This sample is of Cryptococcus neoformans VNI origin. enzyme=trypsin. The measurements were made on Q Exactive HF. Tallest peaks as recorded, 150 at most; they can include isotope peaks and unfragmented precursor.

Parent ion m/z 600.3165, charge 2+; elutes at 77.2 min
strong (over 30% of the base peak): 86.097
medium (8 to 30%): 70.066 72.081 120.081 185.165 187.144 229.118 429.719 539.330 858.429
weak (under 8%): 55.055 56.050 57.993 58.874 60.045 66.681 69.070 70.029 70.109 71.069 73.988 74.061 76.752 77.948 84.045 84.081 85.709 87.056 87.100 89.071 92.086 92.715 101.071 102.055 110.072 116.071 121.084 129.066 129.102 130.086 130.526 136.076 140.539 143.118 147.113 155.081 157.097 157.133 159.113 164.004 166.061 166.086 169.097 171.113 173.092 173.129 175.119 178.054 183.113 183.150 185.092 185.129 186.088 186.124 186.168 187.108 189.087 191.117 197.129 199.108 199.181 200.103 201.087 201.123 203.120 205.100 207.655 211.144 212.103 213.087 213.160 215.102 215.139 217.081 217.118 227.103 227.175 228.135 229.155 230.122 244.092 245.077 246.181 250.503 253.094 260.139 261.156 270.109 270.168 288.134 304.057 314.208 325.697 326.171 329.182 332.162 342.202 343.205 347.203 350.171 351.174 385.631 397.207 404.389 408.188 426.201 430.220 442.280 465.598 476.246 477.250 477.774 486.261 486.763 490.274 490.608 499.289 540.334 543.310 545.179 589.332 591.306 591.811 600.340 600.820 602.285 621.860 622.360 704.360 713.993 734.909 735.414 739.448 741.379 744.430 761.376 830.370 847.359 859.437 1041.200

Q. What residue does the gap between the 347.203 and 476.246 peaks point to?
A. Between the peaks lies a gap of 129.043, matching glutamate (E), for which the residue mass is 129.043.

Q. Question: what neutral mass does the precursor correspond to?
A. Evaluating 2 × (m/z − 1.00728) gives 1198.618 Da.

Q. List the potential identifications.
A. IDIPGDLETAR (0.99)

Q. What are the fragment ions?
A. imm P 70.066; imm P iso1 71.069; imm T 74.061; imm E-H2O 84.045; imm L/I 86.097; imm L/I iso1 87.100; imm E 102.055; internal PG 155.081; internal TA 173.092; y1 175.119; internal IP-CO 183.150; a2 201.123; internal IP 211.144; b2 229.118; b2 iso1 230.122; internal PGD 270.109; a3 314.208; internal DIP 326.171; b3 342.202; b3 iso1 343.205; y3 347.203; y8^2+ 429.719; y8^2+ iso1 430.220; y4 476.246; y4 iso1 477.250; y9^2+ 486.261; y9^2+ iso1 486.763; y5 589.332; precursor-H2O^2+ 591.306; precursor-H2O^2+ iso1 591.811; y6 704.360; y7 761.376; y8 858.429; y8 iso1 859.437